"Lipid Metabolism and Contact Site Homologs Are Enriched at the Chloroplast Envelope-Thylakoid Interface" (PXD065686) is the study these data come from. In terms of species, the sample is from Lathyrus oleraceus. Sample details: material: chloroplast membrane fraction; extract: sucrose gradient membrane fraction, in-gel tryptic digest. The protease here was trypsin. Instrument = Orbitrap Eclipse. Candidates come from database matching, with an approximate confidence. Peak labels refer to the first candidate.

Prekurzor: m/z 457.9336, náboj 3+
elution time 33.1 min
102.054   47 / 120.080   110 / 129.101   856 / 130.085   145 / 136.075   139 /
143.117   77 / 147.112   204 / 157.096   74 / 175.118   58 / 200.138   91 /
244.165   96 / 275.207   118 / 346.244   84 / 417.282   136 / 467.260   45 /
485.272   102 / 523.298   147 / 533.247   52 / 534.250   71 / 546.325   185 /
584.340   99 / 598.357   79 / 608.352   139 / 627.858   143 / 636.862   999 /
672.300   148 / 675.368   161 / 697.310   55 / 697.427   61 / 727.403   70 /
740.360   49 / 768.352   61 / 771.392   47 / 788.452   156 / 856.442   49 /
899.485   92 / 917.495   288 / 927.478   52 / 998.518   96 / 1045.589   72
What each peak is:
147.112 y1 +K
275.207 y2 +K
346.244 y3 +A
417.282 y4 +A
546.325 y5 +E
675.368 y6 +E
788.452 y7 +I
917.495 y8 +E
1045.589 y9 +K
523.298 y9++
608.352 y11++ +GL
636.862 y12++ +G
157.096 b2 +VG
584.340 b6
697.427 b7 +I
130.085 y1-NH3
899.485 y8-H2O
627.858 y12-H2O++
129.101 a2
200.138 internal AK
102.054 immonium E
What it could be: {"VGGLKEIEEAAKK": "99%"}
Modifications: none
Calculated mass: 1370.7769 Da
Backbone bonds with an ion: 11 of 12
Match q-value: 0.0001
Protein: Photosynthetic NDH subunit of subcomplex B 4, chloroplastic (KIW84_055528, A0A9D5AJV8)
Organism: Pisum sativum
Residues the ladder does not order: G3-L4